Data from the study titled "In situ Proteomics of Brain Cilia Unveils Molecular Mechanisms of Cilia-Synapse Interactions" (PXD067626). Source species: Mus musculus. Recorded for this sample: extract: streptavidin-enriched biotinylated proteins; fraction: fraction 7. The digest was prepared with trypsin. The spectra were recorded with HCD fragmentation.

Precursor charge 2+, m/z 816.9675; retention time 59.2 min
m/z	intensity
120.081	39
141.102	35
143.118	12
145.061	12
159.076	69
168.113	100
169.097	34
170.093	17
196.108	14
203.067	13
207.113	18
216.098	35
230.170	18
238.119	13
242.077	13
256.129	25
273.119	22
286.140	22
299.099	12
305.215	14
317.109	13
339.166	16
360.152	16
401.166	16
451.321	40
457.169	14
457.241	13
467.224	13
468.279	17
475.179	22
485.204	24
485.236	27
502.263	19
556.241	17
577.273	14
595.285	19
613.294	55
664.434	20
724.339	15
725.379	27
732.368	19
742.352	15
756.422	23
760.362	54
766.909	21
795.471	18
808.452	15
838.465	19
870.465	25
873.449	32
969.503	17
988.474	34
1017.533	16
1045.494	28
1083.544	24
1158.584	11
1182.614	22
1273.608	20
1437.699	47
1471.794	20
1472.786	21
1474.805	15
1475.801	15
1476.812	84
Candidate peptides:
* (tmtpro)-YQELMNVK(tmtpro) (highly likely)
Mods: a TMTpro tag on the N-terminus and a TMTpro tag on K8 | Chemical formula: C61[13C]14H123N13[15N]4O20S | Precursor error: +0.1 ppm | Explained intensity: 15% | Backbone bonds with an ion: 6 of 7 | Measured neutral mass: 1631.920 Da | Residues the ladder does not order: Q2-E3
Matched peaks:
120.081	39	unassigned
141.102	35	unassigned
143.118	12	unassigned
145.061	12	unassigned
159.076	69	unassigned
168.113	100	unassigned
169.097	34	unassigned
170.093	17	unassigned
196.108	14	unassigned
203.067	13	unassigned
207.113	18	unassigned
216.098	35	unassigned
230.170	18	unassigned
238.119	13	unassigned
242.077	13	unassigned
256.129	25	unassigned
273.119	22	unassigned
286.140	22	unassigned
299.099	12	unassigned
305.215	14	cleaved tag
317.109	13	unassigned
339.166	16	unassigned
360.152	16	unassigned
401.166	16	unassigned
451.321	40	y(1)
457.169	14	unassigned
457.241	13	unassigned
467.224	13	unassigned
468.279	17	b(1)
475.179	22	unassigned
485.204	24	unassigned
485.236	27	unassigned
502.263	19	unassigned
556.241	17	unassigned
577.273	14	unassigned
595.285	19	unassigned
613.294	55	unassigned
664.434	20	y(3)
724.339	15	unassigned
725.379	27	b(3)
732.368	19	unassigned
742.352	15	unassigned
756.422	23	unassigned
760.362	54	unassigned
766.909	21	unassigned
795.471	18	y(4)
808.452	15	precursor-NH3^2
838.465	19	b(4)
870.465	25	unassigned
873.449	32	unassigned
969.503	17	b(5)
988.474	34	unassigned
1017.533	16	unassigned
1045.494	28	unassigned
1083.544	24	b(6)
1158.584	11	unassigned
1182.614	22	b(7)
1273.608	20	unassigned
1437.699	47	unassigned
1471.794	20	unassigned
1472.786	21	unassigned
1474.805	15	unassigned
1475.801	15	unassigned
1476.812	84	unassigned